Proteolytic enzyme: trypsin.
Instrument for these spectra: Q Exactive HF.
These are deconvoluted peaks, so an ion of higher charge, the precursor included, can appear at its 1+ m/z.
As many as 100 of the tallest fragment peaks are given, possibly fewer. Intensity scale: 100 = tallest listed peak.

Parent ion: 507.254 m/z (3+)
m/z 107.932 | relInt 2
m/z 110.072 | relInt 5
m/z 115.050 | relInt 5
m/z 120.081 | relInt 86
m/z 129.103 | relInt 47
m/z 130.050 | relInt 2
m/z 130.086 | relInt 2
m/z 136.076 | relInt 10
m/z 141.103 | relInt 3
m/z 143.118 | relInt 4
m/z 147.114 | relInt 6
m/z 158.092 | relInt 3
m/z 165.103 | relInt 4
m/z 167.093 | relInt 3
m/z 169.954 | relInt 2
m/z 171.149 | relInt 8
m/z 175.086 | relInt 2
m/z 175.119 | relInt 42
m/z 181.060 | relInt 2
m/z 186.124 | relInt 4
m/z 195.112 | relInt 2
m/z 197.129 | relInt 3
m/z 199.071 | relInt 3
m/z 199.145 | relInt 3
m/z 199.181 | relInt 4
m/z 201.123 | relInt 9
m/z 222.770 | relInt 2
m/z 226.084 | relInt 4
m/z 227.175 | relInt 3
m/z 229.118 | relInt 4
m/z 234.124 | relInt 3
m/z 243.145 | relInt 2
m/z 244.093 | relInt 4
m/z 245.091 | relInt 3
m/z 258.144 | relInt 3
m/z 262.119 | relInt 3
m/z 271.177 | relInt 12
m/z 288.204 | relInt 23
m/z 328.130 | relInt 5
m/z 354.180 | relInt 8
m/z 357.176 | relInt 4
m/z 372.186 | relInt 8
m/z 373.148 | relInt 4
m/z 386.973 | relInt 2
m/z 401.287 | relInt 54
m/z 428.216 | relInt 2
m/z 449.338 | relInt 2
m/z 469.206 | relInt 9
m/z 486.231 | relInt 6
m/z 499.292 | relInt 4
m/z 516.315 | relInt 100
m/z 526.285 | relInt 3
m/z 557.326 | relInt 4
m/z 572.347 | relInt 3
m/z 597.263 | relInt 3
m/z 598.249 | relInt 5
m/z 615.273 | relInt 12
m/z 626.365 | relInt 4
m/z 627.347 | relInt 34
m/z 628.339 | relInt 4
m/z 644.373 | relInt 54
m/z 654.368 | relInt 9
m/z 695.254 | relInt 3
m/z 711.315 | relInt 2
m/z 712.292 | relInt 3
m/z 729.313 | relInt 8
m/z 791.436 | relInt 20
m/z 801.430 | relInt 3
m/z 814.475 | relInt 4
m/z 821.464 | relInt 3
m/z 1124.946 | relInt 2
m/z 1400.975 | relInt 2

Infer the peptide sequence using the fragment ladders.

The precursor ion at m/z 507.254 carries charge 3+, so its neutral mass is 1518.740 Da.

y fragments, read from the C-terminus, starting with one water and one proton (19.018):
y1 175.119: +156.101 = R
y2 288.204: +113.085 = L/I
y3 401.287: +113.083 = L/I
y4 516.315: +115.028 = D
y5 644.373: +128.058 = Q
y6 791.436: +147.063 = F
MH+ - last y ion: 728.31 = a gap (residues unknown)

b ladder, read from the N-terminal end, beginning with a proton (1.007):
b 115.050: +114.043 = possibly N, or G + G
b 243.145: +128.095 = K
b 372.186: +129.041 = E
b 486.231: +114.045 = N
b 615.273: +129.042 = E
b 729.313: +114.040 = N

From these steps alone: (114.043 Da)KENENFQDLLR. L stands for leucine or isoleucine, which have the same mass.

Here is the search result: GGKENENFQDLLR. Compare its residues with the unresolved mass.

114.043 = GG (calculated 114.043)
Total: 1518.743 Da calculated, 1518.740 Da from the precursor.

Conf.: near certain, 99%
Ion assignments: 115.050 [b2], 120.081 [Imm-F], 158.092 [y1-NH3], 175.119 [y1], 186.124 [GK internal], 199.181 [LL-CO internal], 201.123 [DL-CO internal], 226.084 [EN-H2O internal], 227.175 [LL internal], 229.118 [DL internal], 234.124 [NF-CO internal], 243.145 [b3], 244.093 [EN internal], 258.144 [KE internal], 262.119 [NF internal], 271.177 [y2-NH3], 288.204 [y2], 354.180 [b4-H2O], 357.176 [QDL internal], 372.186 [b4], 401.287 [y3], 469.206 [b5-NH3], 486.231 [b5], 499.292 [y4-NH3], 516.315 [y4], 597.263 [b6-H2O], 598.249 [b6-NH3], 615.273 [b6], 626.365 [y5-H2O], 627.347 [y5-NH3], 644.373 [y5], 712.292 [b7-NH3], 729.313 [b7], 791.436 [y6]